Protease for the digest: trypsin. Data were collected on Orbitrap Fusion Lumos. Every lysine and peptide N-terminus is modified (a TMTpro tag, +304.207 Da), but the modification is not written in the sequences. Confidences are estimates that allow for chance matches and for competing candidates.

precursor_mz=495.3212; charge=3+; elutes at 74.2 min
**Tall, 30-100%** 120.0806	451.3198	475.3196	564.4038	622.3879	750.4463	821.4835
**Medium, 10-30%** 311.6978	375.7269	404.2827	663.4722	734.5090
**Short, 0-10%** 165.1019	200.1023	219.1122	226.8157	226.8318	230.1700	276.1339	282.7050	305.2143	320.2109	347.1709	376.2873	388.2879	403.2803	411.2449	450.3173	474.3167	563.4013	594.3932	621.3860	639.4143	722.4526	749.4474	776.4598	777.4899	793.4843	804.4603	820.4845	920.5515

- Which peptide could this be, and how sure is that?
  VAFQAVIK, probability 99%

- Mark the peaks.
  451.3198 (y1), 564.4038 (y2), 282.7050 (y2^2), 663.4722 (y3), 734.5090 (y4), 404.2827 (b1), 475.3196 (b2), 622.3879 (b3), 750.4463 (b4), 821.4835 (b5), 920.5515 (b6), 804.4603 (b5-17), 376.2873 (a1), 594.3932 (a3), 722.4526 (a4), 793.4843 (a5), 200.1023 (QA internal), 219.1122 (AF internal), 276.1339 (FQ internal), 347.1709 (AFQ internal), 120.0806 (imm. F), 305.2143 (tag ion)

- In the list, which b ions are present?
  b1, b2, b3, b4, b5 and b6.

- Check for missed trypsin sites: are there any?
  No missed cleavages.